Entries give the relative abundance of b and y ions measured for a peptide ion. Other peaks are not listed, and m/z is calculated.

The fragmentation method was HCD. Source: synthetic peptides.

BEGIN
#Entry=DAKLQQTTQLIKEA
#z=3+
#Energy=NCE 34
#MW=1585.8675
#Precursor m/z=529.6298
187.071(20) [b(2)]
219.098(4) [y(2)]
278.658(8) [b(5)++]
315.166(10) [b(3)]
342.687(12) [b(6)++]
347.193(100) [y(3)]
351.213(2) [y(6)++]
393.211(11) [b(7)++]
401.737(3) [y(7)++]
428.250(25) [b(4)]
443.735(3) [b(8)++]
452.261(3) [y(8)++]
460.277(42) [y(4)]
556.309(43) [b(5)]
573.361(37) [y(5)]
700.909(2) [y(12)++]
701.419(22) [y(6)]
749.417(4) [b(13)++]
785.415(8) [b(7)]
802.467(16) [y(7)]
886.463(4) [b(8)]
903.515(6) [y(8)]
1014.521(6) [b(9)]
1127.605(2) [b(10)]
END

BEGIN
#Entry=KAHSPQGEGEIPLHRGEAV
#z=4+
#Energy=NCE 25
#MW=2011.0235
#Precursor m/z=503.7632
118.086(11) [y(1)]
325.174(33) [b(6)++]
334.677(11) [y(6)++]
418.206(22) [b(8)++]
424.230(11) [b(4)]
439.746(78) [y(8)++]
496.288(44) [y(9)++]
511.239(100) [b(10)++]
530.274(44) [y(15)+++]
559.285(33) [y(16)+++]
567.781(67) [b(11)++]
589.320(33) [y(11)++]
608.643(11) [b(17)+++]
632.322(33) [b(18)+++]
668.347(33) [y(6)]
682.352(67) [y(13)++]
878.484(22) [y(8)]
END

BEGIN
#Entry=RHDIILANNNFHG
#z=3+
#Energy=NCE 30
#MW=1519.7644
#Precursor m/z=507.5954
205.101(14) [b(3)++]
213.098(22) [y(2)]
261.643(27) [b(4)++]
318.185(23) [b(5)++]
351.651(3) [y(6)++]
360.167(9) [y(3)]
374.727(9) [b(6)++]
387.170(3) [y(7)++]
409.194(49) [b(3)]
410.245(2) [b(7)++]
443.712(3) [y(8)++]
467.267(2) [b(8)++]
474.210(6) [y(4)]
522.278(93) [b(4)]
524.288(4) [b(9)++]
588.253(14) [y(5)]
635.362(100) [b(5)]
702.295(34) [y(6)]
748.446(21) [b(6)]
773.333(48) [y(7)]
819.484(6) [b(7)]
886.417(27) [y(8)]
999.501(2) [y(9)]
END

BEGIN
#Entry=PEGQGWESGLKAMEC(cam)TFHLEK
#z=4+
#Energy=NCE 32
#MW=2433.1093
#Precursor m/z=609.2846
147.113(57) [y(1)]
227.103(54) [b(2)]
263.653(8) [y(4)++]
276.155(14) [y(2)]
284.124(22) [b(3)]
337.187(9) [y(5)++]
387.711(4) [y(6)++]
389.239(24) [y(3)]
412.183(24) [b(4)]
465.225(5) [y(11)+++]
467.726(11) [y(7)++]
469.204(24) [b(5)]
521.927(8) [y(13)+++]
526.298(37) [y(4)]
532.247(6) [y(8)++]
550.937(28) [y(14)+++]
593.952(6) [y(15)+++]
597.768(6) [y(9)++]
620.801(11) [b(12)++]
633.286(18) [y(10)++]
673.367(29) [y(5)]
674.985(5) [y(17)+++]
682.633(10) [b(18)+++]
697.334(33) [y(11)++]
736.679(8) [y(19)+++]
753.876(16) [y(12)++]
763.342(11) [b(20)+++]
774.414(34) [y(6)]
779.693(4) [y(20)+++]
782.387(32) [y(13)++]
784.326(12) [b(7)]
825.903(100) [y(14)++]
890.424(54) [y(15)++]
934.445(18) [y(7)]
983.464(14) [y(16)++]
1011.974(39) [y(17)++]
1041.464(7) [b(10)]
1063.488(16) [y(8)]
1194.528(14) [y(9)]
1265.565(21) [y(10)]
1393.660(4) [y(11)]
END

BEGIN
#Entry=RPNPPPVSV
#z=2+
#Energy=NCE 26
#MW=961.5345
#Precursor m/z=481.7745
118.086(13) [y(1)]
205.118(73) [y(2)]
233.132(6) [b(4)++]
254.161(10) [b(2)]
281.658(34) [b(5)++]
330.185(23) [b(6)++]
368.204(11) [b(3)]
379.719(4) [b(7)++]
401.239(2) [y(4)]
423.235(14) [b(8)++]
465.257(5) [b(4)]
498.292(3) [y(5)]
562.310(2) [b(5)]
595.345(5) [y(6)]
758.431(100) [b(7)]
845.463(22) [b(8)]
END

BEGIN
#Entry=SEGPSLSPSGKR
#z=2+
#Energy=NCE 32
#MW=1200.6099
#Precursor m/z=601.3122
175.119(13) [y(1)]
217.082(20) [b(2)]
274.103(11) [b(3)]
316.180(2) [y(6)++]
360.235(3) [y(3)]
371.156(2) [b(4)]
372.722(2) [y(7)++]
416.238(4) [y(8)++]
447.267(3) [y(4)]
458.188(2) [b(5)]
464.764(50) [y(9)++]
493.275(100) [y(10)++]
544.320(73) [y(5)]
557.796(7) [y(11)++]
571.272(3) [b(6)]
631.352(97) [y(6)]
658.304(2) [b(7)]
744.436(27) [y(7)]
831.468(26) [y(8)]
928.521(14) [y(9)]
985.543(29) [y(10)]
END

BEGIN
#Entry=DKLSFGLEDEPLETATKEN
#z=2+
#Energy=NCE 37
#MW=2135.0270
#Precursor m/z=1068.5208
133.061(8) [y(1)]
244.129(97) [b(2)]
262.103(7) [y(2)]
357.213(100) [b(3)]
390.198(76) [y(3)]
444.245(36) [b(4)]
491.246(45) [y(4)]
562.283(28) [y(5)]
591.314(17) [b(5)]
616.296(6) [b(11)++]
648.335(15) [b(6)]
663.331(29) [y(6)]
761.419(16) [b(7)]
792.373(13) [y(7)]
890.462(15) [b(8)]
1002.510(29) [y(9)]
1005.489(20) [b(9)]
1131.553(8) [y(10)]
1134.531(22) [b(10)]
1344.668(3) [b(12)]
END

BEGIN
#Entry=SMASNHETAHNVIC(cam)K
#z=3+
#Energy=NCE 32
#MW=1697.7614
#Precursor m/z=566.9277
147.113(21) [y(1)]
219.080(32) [b(2)]
290.117(6) [b(3)]
307.143(46) [y(2)]
385.703(4) [y(6)++]
420.228(15) [y(3)]
519.296(3) [y(4)]
590.744(24) [b(11)++]
604.796(20) [y(10)++]
633.339(18) [y(5)]
640.278(13) [b(12)++]
661.817(11) [y(11)++]
705.333(35) [y(12)++]
740.852(100) [y(13)++]
757.293(4) [b(7)]
770.398(5) [y(6)]
942.483(10) [y(8)]
1071.525(13) [y(9)]
END

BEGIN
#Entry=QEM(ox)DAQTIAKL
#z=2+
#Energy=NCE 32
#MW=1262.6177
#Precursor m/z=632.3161
132.102(28) [y(1)]
258.108(23) [b(2)]
260.197(100) [y(2)]
331.234(79) [y(3)]
444.318(21) [y(4)]
503.766(9) [y(9)++]
545.366(34) [y(5)]
566.769(32) [b(10)++]
568.287(10) [y(10)++]
591.208(11) [b(5)]
673.424(31) [y(6)]
744.461(37) [y(7)]
859.488(46) [y(8)]
1006.524(41) [y(9)]
1135.566(10) [y(10)]
END

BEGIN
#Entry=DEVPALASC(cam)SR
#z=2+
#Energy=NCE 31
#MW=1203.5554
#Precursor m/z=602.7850
245.077(62) [b(2)]
344.145(7) [b(3)]
422.182(2) [y(3)]
431.216(63) [y(8)++]
480.750(4) [y(9)++]
509.214(12) [y(4)]
580.251(22) [y(5)]
693.335(24) [y(6)]
764.372(16) [y(7)]
861.425(100) [y(8)]
960.493(3) [y(9)]
END

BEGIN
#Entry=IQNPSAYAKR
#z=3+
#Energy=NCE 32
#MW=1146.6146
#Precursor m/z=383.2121
175.119(100) [y(1)]
242.150(22) [b(2)]
269.161(7) [y(4)++]
303.214(18) [y(2)]
348.195(11) [y(6)++]
356.193(8) [b(3)]
374.251(38) [y(3)]
396.722(69) [y(7)++]
453.246(3) [b(4)]
537.314(57) [y(4)]
608.352(69) [y(5)]
695.383(92) [y(6)]
792.436(89) [y(7)]
END

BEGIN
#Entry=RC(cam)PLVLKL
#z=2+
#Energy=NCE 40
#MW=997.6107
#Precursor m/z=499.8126
132.102(11) [y(1)]
260.197(29) [y(2)]
264.142(1) [b(4)++]
317.139(25) [b(2)]
373.281(3) [y(3)]
414.192(3) [b(3)]
434.265(4) [b(7)++]
527.276(58) [b(4)]
626.344(100) [b(5)]
739.428(40) [b(6)]
867.523(4) [b(7)]
END

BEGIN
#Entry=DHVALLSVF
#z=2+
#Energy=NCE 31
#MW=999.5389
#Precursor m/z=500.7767
166.086(100) [y(1)]
253.093(34) [b(2)]
265.155(14) [y(2)]
352.162(51) [b(3)]
368.703(2) [b(7)++]
423.199(78) [b(4)]
536.283(100) [b(5)]
649.367(44) [b(6)]
736.399(30) [b(7)]
END